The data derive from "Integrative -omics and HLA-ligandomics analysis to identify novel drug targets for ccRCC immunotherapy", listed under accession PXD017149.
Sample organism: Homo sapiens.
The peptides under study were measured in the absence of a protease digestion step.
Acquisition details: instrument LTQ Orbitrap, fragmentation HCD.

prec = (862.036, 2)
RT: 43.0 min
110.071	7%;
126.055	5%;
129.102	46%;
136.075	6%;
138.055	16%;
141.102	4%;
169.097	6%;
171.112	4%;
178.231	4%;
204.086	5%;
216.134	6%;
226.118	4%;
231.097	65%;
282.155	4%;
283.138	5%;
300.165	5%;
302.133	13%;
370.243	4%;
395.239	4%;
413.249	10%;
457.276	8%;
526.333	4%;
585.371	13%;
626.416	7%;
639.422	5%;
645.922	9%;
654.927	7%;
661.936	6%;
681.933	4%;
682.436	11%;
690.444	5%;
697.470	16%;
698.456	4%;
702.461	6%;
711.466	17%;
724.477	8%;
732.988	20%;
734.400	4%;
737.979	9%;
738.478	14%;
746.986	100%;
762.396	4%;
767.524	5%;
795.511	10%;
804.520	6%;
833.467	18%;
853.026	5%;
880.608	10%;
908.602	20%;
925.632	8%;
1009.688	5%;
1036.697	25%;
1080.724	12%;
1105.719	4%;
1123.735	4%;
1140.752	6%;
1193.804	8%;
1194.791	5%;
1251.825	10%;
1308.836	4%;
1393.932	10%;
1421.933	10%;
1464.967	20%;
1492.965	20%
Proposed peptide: GNKILRILKSKGLAPD
Match probability: 0.99
PTMs: none; Cleavages seen: 12 of 15; Organism: Homo sapiens; Order taken from the database: G1-K3, P15-D16
Fragment assignments:
231.097: y2
302.133: y3
300.165: b3
413.249: b4
526.333: b5
682.436: b6
795.511: b7
908.602: b8
1036.697: b9
1123.735: b10
1251.825: b11
626.416: b11²⁺
1308.836: b12
654.927: b12²⁺
1421.933: b13
711.466: b13²⁺
1492.965: b14
746.986: b14²⁺
282.155: b3-H2O
283.138: b3-NH3
395.239: b4-H2O
1105.719: b10-H2O
645.922: b12-H2O²⁺
702.461: b13-H2O²⁺
737.979: b14-H2O²⁺
738.478: b14-NH3²⁺
767.524: a7
880.608: a8
1393.932: a13
1464.967: a14
853.026: precursor-H2O²⁺
141.102: AP-CO internal
169.097: AP internal
171.112: GL internal
216.134: KS internal
370.243: KGLA internal